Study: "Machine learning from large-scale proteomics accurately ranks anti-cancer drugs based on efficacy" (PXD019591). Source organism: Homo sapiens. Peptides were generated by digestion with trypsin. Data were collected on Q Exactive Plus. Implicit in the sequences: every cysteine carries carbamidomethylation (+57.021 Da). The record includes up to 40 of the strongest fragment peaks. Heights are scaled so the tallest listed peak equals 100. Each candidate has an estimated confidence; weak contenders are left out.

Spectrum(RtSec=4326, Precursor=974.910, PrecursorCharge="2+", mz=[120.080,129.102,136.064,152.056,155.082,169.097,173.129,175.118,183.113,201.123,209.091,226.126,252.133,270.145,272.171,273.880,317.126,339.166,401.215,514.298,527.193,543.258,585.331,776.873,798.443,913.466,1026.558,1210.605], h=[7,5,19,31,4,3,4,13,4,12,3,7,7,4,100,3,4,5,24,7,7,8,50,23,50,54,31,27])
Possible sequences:
#1 SLS(ph)CLS(ph)DLDGGVALEPR [fairly high]
Modifications: phosphorylation on S3 and phosphorylation on S6
Chemical formula: C74H127N21O34P2S
Species: Homo sapiens
Interpreted peaks:
175.118 y1
272.171 y2
401.215 y3
514.298 y4
585.331 y5
798.443 y8
913.466 y9
1026.558 y10
201.123 b2
1210.605 y12-H3PO4
183.113 b2-H2O
270.145 b3-H3PO4
543.258 b5-H3PO4
173.129 a2